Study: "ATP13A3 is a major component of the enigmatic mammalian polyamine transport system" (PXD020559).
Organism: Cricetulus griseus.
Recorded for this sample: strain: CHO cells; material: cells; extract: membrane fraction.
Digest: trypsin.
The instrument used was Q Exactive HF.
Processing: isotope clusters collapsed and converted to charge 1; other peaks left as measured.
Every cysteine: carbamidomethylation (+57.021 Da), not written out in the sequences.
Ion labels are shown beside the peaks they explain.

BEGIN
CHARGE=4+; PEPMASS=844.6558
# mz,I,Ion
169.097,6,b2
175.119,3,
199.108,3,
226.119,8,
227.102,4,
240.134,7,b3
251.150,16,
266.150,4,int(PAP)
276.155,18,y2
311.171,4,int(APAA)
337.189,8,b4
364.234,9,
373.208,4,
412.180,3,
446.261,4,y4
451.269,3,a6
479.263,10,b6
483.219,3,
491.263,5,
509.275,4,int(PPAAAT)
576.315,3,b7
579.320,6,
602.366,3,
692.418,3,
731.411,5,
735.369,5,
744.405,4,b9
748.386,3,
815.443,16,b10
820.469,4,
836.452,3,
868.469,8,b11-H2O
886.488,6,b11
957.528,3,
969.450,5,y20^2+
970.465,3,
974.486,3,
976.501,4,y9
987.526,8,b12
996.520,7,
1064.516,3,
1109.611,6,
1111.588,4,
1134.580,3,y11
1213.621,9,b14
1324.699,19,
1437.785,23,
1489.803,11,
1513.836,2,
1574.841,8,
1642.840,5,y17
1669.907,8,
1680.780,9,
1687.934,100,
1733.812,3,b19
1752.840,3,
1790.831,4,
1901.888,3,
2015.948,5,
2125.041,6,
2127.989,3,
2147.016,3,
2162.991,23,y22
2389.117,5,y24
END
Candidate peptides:
* APAPAAPPAAATPEPQGEAPPAAATASSEQSVAVKE with a calcium ion in place of two protons (+37.947 Da); the site is not settled (low, 40%)
Precursor neutral mass: 3374.594 Da